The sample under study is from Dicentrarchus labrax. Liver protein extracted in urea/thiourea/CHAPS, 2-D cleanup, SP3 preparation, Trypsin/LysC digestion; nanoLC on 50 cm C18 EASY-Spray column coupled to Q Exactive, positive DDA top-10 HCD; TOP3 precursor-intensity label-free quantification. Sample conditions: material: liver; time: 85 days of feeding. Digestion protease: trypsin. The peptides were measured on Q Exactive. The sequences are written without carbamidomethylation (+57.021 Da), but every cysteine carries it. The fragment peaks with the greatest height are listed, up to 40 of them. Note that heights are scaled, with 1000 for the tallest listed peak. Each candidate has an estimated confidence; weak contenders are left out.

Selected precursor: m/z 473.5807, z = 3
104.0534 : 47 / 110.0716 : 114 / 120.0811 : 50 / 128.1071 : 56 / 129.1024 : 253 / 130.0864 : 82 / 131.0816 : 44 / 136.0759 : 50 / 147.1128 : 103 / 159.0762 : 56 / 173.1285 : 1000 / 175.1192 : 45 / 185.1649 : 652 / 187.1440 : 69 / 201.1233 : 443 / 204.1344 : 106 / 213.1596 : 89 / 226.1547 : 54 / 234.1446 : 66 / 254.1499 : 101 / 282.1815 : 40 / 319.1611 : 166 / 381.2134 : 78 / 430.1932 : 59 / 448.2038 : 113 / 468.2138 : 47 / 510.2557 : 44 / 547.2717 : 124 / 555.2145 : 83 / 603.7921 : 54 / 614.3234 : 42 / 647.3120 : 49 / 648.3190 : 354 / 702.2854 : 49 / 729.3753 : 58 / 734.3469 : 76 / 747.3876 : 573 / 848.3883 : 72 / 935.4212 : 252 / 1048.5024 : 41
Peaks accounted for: y1 +K (147.1128), y2 +S (234.1446), y3 +F (381.2134), y4 +E (510.2557), y5 +H (647.3120), y6 +S (734.3469), y7 +N (848.3883), y8 +S (935.4212), y8²⁺ (468.2138), y9 +I (1048.5024), y11²⁺ +GT (603.7921), b2 +VI (213.1596), y1-H2O (129.1024), y1-NH3 (130.0864), a2 (185.1649), immonium H (110.0716), immonium F (120.0811)
Peptide: VIGTISNSHEFSK 0.99
Chemical formula: C62H99N17O21
Theoretical neutral mass: 1417.7201 Da
Mass error: +0.1 ppm
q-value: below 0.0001
Observed mass: 1417.720 Da
Residues whose order the peaks leave open: V1-I2, G3-T4
Probable co-eluting peptide: SIVTVEDGK, charge 2, m/z 474.26; its peaks: b2 (201.1233), y2 (204.1344), y3 (319.1611), y4 (448.2038), y5 (547.2717), y6 (648.3190), y7 (747.3876)